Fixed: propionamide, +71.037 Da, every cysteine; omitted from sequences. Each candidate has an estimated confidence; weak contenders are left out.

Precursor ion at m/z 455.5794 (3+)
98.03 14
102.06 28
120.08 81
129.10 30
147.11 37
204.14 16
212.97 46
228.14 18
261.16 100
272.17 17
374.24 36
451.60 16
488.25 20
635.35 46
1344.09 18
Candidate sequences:
1) GGLLM[+15.9949]LENFIGGK, 0.99
Molecular formula: C61H101N15O18S
Intensity explained: 79%
Backbone bonds with an ion: 7 of 12
Organism: Bos taurus
Order taken from the database: G1-L3, L4-M5, L6-E7, N8-F9
Peak annotations: E immonium at 102.06; F immonium at 120.08; y1-H2O at 129.10; y1 at 147.11; y2 at 204.14; b3 at 228.14; y3 at 261.16; y4 at 374.24; b5 at 488.25; y6 at 635.35

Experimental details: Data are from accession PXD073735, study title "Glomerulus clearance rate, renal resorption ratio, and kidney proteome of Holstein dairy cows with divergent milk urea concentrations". Species of origin: Bos taurus. Sample conditions: strain: German Holstein; material: kidney cortex and medulla; medium: total mixed ration, 15% crude protein. The protease here was trypsin. Acquisition instrument: Q Exactive HF.